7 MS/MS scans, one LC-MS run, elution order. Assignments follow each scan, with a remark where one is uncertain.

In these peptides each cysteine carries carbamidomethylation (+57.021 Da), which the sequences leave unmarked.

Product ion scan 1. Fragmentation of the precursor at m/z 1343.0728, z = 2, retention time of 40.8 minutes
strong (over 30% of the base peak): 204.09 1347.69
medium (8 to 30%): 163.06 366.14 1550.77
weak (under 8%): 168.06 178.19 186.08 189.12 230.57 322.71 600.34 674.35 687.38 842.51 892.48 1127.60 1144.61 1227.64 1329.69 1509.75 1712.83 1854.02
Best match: IM[+15.9949]N[+1524.5336]VSGGPITR, 0.90
Mass error: -1.7 ppm
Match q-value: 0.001
Source protein: Retinal-specific phospholipid-transporting ATPase ABCA4 (ABCA4, P78363)
Species: Homo sapiens
Residues whose order the peaks leave open: I1-V4, G6-R11
Explained peaks:
ion	m/z
HexNAc-2H2O	168.06
HexNAc-H2O	186.08
HexNAc	204.09
HexHexNAc	366.14
y6+	600.34
y7+	687.38
Y1+Fuc+	1509.75
Y2+Fuc+	1712.83

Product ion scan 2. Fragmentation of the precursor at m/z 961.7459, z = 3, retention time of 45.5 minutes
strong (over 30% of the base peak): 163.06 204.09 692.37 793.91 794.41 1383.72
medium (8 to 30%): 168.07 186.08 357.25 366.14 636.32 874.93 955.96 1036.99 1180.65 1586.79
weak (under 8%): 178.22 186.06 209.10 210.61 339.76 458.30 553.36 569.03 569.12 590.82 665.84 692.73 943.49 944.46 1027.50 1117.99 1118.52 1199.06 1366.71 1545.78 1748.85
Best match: HAN[+1702.5813]WTLTPLK, 0.90
Mass error: -1.9 ppm
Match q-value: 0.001
Source protein: Serum paraoxonase/arylesterase 1 (PON1, P27169)
Species: Homo sapiens
Residues whose order the peaks leave open: H1-A2, N3-L6, P8-K10
Explained peaks:
ion	m/z
HexNAc-2H2O	168.07
HexNAc-H2O	186.08
HexNAc	204.09
b2+	209.10
y3+	357.25
HexHexNAc	366.14
y4+	458.30
Y0++	590.82
Y1++	692.37
Y2++	793.91
Y2++ M+1	794.41
Y3++	874.93
Y4++	955.96
Y5++	1036.99
Y0+	1180.65
Y1+	1383.72
Y2+	1586.79
Y3+	1748.85

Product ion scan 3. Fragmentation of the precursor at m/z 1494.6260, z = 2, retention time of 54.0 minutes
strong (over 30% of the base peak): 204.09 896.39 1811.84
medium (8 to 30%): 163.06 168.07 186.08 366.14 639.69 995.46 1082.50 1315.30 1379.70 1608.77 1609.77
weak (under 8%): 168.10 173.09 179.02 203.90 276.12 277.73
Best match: LVAN[+1378.4757]ESVPFETSCR via the M+1 peak, 0.90
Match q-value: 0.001
Source protein: Transmembrane prolyl 4-hydroxylase (P4HTM, Q9NXG6)
Species: Homo sapiens
Residues whose order the peaks leave open: L1-E5, P8-R14
Explained peaks:
ion	m/z
HexNAc-2H2O	168.07
HexNAc-H2O	186.08
HexNAc	204.09
HexHexNAc	366.14
y7+	896.39
y8+	995.46
y9+	1082.50
Y0+	1608.77
Y0+ M+1	1609.77
Y1+	1811.84

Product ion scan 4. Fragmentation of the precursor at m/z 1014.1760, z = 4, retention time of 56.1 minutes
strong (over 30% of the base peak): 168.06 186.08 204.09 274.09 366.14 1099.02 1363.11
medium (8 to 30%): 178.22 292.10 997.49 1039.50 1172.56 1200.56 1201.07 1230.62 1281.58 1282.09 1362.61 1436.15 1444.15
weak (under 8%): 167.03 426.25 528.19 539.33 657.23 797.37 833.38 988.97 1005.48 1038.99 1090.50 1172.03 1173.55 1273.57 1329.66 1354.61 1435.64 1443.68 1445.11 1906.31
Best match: unknown

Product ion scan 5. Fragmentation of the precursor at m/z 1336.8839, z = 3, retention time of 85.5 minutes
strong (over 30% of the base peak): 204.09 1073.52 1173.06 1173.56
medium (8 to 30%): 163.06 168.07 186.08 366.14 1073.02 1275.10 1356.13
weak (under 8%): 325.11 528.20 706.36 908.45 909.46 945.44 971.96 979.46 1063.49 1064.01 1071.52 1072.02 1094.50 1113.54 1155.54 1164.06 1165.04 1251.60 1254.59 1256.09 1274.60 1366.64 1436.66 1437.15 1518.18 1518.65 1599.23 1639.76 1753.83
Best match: unknown

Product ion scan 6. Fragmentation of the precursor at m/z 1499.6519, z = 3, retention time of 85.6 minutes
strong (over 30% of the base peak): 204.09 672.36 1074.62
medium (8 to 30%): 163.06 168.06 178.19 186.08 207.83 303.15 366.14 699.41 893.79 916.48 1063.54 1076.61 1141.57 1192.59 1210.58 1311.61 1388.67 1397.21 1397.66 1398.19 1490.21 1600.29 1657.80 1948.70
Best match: unknown

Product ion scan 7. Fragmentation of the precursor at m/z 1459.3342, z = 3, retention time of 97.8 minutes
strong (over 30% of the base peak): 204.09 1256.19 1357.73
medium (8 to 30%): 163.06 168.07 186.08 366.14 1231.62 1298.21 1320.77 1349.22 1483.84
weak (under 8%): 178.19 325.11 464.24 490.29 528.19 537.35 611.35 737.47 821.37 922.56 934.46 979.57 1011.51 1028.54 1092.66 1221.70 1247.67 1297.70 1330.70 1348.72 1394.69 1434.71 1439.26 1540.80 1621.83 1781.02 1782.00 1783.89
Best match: ARPVITVNAGLEVYPSILNQDN[+1864.6342]K, 0.90
Mass error: -0.6 ppm
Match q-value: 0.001
Source protein: Integrin alpha-V (ITGAV, P06756)
Species: Homo sapiens
Residues whose order the peaks leave open: A1-I5, T6-V7, N8-A9, P15-I17, L18-K23
Explained peaks:
ion	m/z
HexNAc-2H2O	168.07
HexNAc-H2O	186.08
HexNAc	204.09
HexHexNAc	366.14
b10++	490.29
Hex2HexNAc	528.19
b5+	537.35
b12++	611.35
b7+	737.47
b9+	922.56
b10+	979.57
y9-NH3+	1011.51
y9+	1028.54
b11+	1092.66
b12+	1221.70
Y0++	1256.19
b13+	1320.77
Y1++	1357.73
b14+	1483.84
b17+	1781.02

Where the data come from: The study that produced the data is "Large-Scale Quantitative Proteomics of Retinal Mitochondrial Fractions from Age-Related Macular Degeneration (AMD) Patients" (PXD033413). The sample under study is from Homo sapiens. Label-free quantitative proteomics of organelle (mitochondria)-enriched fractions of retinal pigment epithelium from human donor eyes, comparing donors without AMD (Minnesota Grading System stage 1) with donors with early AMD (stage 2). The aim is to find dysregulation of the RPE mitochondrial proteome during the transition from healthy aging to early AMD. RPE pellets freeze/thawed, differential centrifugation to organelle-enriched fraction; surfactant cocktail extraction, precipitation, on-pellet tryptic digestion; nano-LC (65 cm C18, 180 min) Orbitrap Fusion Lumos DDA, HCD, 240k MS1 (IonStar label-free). Sample conditions: material: retinal pigment epithelium, organelle-enriched fraction; clinical group: early AMD (Minnesota Grading System stage 2). The protease here was trypsin. Instrument used: Orbitrap Fusion Lumos.